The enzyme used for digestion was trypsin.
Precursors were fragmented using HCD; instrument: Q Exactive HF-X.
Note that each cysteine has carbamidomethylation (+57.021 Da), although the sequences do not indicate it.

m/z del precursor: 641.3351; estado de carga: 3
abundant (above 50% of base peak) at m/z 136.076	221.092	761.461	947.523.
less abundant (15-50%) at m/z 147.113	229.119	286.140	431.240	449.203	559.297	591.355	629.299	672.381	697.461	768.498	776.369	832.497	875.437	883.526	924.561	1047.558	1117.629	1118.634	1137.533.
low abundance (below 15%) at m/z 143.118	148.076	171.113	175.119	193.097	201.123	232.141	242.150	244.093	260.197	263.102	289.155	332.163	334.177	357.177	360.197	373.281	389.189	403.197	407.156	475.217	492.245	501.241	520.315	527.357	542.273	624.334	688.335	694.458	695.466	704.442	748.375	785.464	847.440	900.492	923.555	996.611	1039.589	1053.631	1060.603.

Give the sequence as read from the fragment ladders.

With a charge of 3+, the precursor at m/z 641.3351 amounts to 1920.983 Da as a neutral molecule.

Here is the y series, read from the C-terminus and starting from water plus a proton (19.018):
y1 175.119: +156.101 = R
y2 232.141: +57.022 = G
y3 360.197: +128.056 = Q
y4 431.240: +71.043 = A
y5 559.297: +128.057 = Q
y6 672.381: +113.084 = L/I
y7 785.464: +113.083 = L/I
y8 900.492: +115.028 = D
y9 1047.558: +147.066 = F
Last y -> MH+ (whole peptide): 874.43 = a gap, not read here

b-ion ladder, read starting at the N-terminus, from a single proton (1.007):
b? 501.241: +500.234 = a gap, not read here
b? 629.299: +128.058 = Q
b? 776.369: +147.070 = F
b? 875.437: +99.068 = V
b? 1137.533: +262.096 = a gap (could be D + F, or M + M, in either order)

That gives <gap 500.234>QFVFDLLQAQGR; these steps do not settle the rest. Mass does not tell L from I, so L stands for either.

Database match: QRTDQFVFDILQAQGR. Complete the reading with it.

500.234: QRTD, 500.234 by calculation
Total: 1920.981 Da calculated, 1920.983 Da from the precursor.

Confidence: 0.99
Fragment ions: 175.119 y1 | 232.141 y2 | 360.197 y3 | 431.240 y4 | 501.241 b4 | 542.273 y5-17 | 559.297 y5 | 629.299 b5 | 672.381 y6 | 748.375 a6 | 776.369 b6 | 785.464 y7 | 847.440 a7 | 875.437 b7 | 900.492 y8 | 1047.558 y9 | 1137.533 b9
Likely co-fragmented peptide: YGLDAGLAM(ox)IIK [z=2] - 147.113 y1 | 221.092 b2 | 260.197 y2 | 334.177 b3 | 373.281 y3 | 449.203 b4 | 520.315 y4 | 591.355 y5 | 704.442 y6 | 761.461 y7 | 832.497 y8 | 947.523 y9 | 1060.603 y10 | 1117.629 y11